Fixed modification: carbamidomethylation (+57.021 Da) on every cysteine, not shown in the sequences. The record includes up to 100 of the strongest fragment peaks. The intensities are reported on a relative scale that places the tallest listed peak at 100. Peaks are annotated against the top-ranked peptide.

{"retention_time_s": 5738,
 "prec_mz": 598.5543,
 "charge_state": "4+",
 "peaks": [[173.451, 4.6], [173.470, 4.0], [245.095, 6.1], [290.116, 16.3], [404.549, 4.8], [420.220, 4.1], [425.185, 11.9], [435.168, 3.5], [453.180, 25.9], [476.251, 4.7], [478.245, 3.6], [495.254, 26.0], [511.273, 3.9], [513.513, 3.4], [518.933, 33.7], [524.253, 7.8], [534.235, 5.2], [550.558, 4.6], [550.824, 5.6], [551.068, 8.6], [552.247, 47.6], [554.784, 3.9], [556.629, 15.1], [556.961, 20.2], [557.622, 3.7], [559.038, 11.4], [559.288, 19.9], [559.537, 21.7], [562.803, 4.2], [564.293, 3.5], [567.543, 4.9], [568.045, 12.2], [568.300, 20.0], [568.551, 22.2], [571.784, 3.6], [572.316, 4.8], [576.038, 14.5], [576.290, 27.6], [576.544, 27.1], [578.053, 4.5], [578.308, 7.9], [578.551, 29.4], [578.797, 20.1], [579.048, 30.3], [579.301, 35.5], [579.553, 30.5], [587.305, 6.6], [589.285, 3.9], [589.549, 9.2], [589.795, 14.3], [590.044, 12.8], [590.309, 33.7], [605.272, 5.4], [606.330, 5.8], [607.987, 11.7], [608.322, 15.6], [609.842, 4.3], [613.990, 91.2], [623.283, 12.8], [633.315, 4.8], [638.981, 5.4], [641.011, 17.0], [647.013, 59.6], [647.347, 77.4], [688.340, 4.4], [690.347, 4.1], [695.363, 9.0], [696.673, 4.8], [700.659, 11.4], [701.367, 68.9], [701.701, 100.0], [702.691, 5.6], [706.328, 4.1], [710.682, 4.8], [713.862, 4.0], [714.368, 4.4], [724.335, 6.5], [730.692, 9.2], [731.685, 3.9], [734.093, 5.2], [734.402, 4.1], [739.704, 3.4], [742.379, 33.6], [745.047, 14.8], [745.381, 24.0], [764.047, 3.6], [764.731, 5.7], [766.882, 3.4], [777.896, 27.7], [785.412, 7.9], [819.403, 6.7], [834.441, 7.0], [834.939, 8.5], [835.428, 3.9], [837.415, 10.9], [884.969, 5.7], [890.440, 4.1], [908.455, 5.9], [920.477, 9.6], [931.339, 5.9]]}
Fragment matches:
562.80  y(9)++
606.33  y(10)++ +S
404.55  y(10)+++
713.86  y(12)++ +SQ
476.25  y(12)+++
742.38  y(13)++ +G
495.25  y(13)+++
777.90  y(14)++ +A
518.93  y(14)+++
834.44  y(15)++ +L
556.63  y(15)+++
884.97  y(16)++ +T
590.31  y(16)+++
920.48  y(17)++ +A
613.99  y(17)+++
647.01  y(18)+++ +V
701.37  y(19)+++ +Y
745.05  y(20)+++ +M
559.04  y(20)++++
764.05  y(21)+++ +G
290.12  b(3) +TGM
453.18  b(4) +Y
552.25  b(5) +V
623.28  b(6) +A
724.34  b(7) +T
837.42  b(8) +L
908.46  b(9) +A
739.70  b(21)+++
435.17  b(4)-H2O
534.24  b(5)-H2O
605.27  b(6)-H2O
706.33  b(7)-H2O
819.40  b(8)-H2O
890.44  b(9)-H2O
425.19  a(4)
524.25  a(5)
556.96  y(15)+++ M+1
559.29  y(20)++++ M+1
559.54  y(20)++++ M+2
647.35  y(18)+++ M+1
701.70  y(19)+++ M+1
714.37  y(12)++ M+1
745.38  y(20)+++ M+1
834.94  y(15)++ M+1
Rank 1: TGMYVATLAGSQSPKPLM(ox)VHMR
Posterior probability: 60%
Competing matches: TGMYVATLAGSQSPKPLMVHM(ox)R [35%]
The site of the modification is ambiguous.
From protein: Sodium-dependent proline transporter (Slc6a7, Q6PGE7); Organism: Mus musculus

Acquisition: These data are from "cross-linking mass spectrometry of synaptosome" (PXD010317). The biological source of the sample is Mus musculus. Conditions of this sample: run type: fraction series; strain: C57BL/6; material: hippocampus; extract: synaptosome fraction; treatment: DSSO cross-linking; fraction: SCX fraction 17. The proteins underwent trypsin digestion. Recorded with CID fragmentation (instrument: LTQ Orbitrap Elite).